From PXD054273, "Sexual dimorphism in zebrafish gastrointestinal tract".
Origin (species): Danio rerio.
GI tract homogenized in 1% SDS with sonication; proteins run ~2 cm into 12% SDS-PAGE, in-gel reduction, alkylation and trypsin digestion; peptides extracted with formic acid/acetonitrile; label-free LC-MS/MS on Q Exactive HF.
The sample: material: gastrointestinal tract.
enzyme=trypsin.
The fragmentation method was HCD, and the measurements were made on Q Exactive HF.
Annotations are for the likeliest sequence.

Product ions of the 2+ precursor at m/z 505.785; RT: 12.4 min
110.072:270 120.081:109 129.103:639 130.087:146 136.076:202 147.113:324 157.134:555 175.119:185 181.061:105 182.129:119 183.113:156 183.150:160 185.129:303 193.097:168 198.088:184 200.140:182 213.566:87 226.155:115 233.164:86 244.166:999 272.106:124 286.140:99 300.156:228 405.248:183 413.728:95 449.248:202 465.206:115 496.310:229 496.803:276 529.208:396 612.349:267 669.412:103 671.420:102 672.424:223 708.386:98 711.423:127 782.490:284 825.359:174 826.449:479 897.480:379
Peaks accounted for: y1 +K (147.113); y5 (612.349); y6 +V (711.423); y7 +D (826.449); y7^2 (413.728); y8 +A (897.480); y8^2 (449.248); b2 +IA (185.129); b3 +D (300.156); y1-18 (129.103); y1-17 (130.087); a2 (157.134); ADV internal (286.140); imm(H) (110.072)
Putative peptide: IADVTHNLK 99%
Chemical formula: C44H75N13O14 | Share of listed intensity explained: 44% | Bond coverage: 5 of 8 | Protein: Aminopeptidase (erap2, B1H1J0) | Protein positions: 689-697 | Organism: Danio rerio | Neutral mass: 1009.555 Da | Residues the ladder does not order: T5-L8